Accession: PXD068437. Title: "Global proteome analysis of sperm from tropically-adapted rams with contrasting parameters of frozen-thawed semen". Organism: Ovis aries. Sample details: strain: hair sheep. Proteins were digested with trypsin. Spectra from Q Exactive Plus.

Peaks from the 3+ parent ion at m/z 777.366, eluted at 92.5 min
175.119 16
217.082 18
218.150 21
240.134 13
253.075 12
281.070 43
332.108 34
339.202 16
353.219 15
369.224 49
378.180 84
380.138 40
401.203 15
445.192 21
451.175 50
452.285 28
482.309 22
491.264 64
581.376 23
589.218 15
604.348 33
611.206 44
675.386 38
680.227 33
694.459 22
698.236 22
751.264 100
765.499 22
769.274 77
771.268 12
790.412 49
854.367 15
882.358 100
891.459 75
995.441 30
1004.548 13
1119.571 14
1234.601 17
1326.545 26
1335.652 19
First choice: C[Pyro-carbamidomethyl]HVAC[Carbamidomethyl]SALLTDDLTDAIIC[Carbamidomethyl]AK - 75%
Peak assignments: 882.358 = b8, 751.264 = b7-H2O, 378.180 = y3, 769.274 = b7, 891.459 = y8, 491.264 = y4, 451.175 = b4, 790.412 = y7, 611.206 = b5, 281.070 = b2, 380.138 = b3, 675.386 = y6, 332.108 = internal TDD, 604.348 = y5, 680.227 = b6-H2O, 995.441 = b9, 1326.545 = b12, 698.236 = b6, 445.192 = internal LTDD, 218.150 = y2, 1335.652 = y12, 217.082 = internal TD, 1234.601 = y11, 854.367 = a8, 401.203 = internal LTDA, 1119.571 = y10, 1004.548 = y9, 253.075 = a2